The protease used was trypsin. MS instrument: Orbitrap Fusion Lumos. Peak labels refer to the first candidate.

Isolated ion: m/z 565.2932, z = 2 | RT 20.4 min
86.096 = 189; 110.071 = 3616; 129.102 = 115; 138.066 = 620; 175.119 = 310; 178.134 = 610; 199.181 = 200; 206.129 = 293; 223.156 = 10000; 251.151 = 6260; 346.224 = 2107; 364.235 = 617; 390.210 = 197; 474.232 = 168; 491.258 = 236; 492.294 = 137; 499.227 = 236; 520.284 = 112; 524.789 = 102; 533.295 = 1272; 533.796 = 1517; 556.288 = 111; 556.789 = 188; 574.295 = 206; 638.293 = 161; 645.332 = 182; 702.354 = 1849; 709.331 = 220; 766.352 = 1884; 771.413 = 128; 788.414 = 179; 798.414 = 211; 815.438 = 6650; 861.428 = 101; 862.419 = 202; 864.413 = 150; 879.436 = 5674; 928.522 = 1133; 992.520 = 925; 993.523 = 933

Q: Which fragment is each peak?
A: 175.119 y1 +R, 390.210 y3 +TN, 491.258 y4 +T, 638.293 y5 +M(ox), 709.331 y6 +A, 766.352 y7 +G, 879.436 y8 +L, 992.520 y9 +I, 251.151 b2 +HI, 364.235 b3 +L, 492.294 b5 +GA, 474.232 y4-NH3, 574.295 y5-CH4SO, 645.332 y6-CH4SO, 702.354 y7-CH4SO, 815.438 y8-CH4SO, 861.428 y8-H2O, 928.522 y9-CH4SO, 346.224 b3-H2O, 223.156 a2, 533.295 parent-CH4SO(2+), 556.288 parent-H2O(2+), 86.096 imm L/I, 110.071 imm H, 533.796 parent-CH4SO(2+) iso1, 993.523 y9 iso1

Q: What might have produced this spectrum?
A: HILGAM(ox)TTNR
Assignment confidence: 0.99

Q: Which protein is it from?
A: Na+/Pi-cotransporter (CTM53_05810, A0A0S3UJX0), residues 41 to 50; the same sequence is also encoded elsewhere (other genes: 12).

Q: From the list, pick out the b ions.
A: b2, b3 and b5.

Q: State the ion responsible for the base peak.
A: m/z 223.156 is a2: the first 2 residues (HI), charge 1+, minus CO.

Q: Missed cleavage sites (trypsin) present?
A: There are none.